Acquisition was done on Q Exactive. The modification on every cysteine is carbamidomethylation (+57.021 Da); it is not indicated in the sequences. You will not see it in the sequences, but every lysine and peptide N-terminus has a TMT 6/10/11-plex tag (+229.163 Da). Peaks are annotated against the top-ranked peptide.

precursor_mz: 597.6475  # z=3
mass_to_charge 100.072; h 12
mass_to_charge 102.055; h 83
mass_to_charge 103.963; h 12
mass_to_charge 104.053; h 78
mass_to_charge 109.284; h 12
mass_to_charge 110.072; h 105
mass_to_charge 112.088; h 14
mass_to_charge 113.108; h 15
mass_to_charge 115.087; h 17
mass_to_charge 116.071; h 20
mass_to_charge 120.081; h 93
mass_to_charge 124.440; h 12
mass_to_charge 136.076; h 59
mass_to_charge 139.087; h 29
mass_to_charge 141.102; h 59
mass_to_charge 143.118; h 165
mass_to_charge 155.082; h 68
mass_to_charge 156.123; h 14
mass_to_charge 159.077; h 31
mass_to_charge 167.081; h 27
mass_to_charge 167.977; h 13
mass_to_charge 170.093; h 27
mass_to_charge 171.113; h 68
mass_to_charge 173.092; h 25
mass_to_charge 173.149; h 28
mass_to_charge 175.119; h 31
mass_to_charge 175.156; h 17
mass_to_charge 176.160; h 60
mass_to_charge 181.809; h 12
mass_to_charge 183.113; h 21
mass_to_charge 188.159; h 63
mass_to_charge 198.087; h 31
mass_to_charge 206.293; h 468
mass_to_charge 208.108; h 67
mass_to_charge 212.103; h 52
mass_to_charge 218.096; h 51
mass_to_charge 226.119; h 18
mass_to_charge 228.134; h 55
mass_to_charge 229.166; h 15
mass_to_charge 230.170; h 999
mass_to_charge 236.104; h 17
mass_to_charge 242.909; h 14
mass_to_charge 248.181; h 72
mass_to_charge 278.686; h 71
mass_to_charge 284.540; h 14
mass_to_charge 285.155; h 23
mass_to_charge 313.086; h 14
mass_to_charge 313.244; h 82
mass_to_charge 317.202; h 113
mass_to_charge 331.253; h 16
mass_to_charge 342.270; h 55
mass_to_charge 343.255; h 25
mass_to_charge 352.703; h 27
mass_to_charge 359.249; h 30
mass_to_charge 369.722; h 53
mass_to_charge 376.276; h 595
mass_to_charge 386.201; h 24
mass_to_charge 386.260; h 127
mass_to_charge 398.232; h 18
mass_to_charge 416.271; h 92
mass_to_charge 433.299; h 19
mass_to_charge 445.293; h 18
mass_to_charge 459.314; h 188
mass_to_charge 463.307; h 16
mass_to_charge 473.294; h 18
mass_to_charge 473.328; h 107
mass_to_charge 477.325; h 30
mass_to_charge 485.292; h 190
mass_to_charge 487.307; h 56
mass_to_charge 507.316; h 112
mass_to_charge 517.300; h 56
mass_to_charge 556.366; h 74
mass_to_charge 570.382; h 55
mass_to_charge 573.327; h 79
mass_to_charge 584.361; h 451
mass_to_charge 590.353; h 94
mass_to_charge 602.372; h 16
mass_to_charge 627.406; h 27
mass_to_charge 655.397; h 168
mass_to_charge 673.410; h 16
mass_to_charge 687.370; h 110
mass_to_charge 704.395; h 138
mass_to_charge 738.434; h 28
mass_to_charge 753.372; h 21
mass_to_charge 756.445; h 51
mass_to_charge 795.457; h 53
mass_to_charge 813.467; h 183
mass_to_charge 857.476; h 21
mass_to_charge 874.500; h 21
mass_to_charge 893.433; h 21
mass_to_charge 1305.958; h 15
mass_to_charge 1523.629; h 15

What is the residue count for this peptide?
The peptide has 12 residues.

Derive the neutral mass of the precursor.
That works out to 1789.921 Da: (m/z − 1.00728) × 3.

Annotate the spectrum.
{"y1": 376.28, "y2": 473.33, "y3": 602.37, "y5": 756.45, "y6": 813.47, "y1-17": 359.25, "y3-18": 584.36, "y5-18": 738.43, "y5-18^2": 369.72, "y6-18": 795.46, "y6-18^2": 398.23, "int GPG": 212.10, "immonium E": 102.06, "immonium R-17": 112.09, "cleaved tag": 230.17}

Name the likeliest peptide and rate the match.
* RS[Phospho]EAQPGPGEPK (prob. 0.99)

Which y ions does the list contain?
y1, y2, y3, y5 and y6.

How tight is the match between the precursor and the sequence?
From the calculated m/z, 597.6449, an error of +4.3 ppm follows.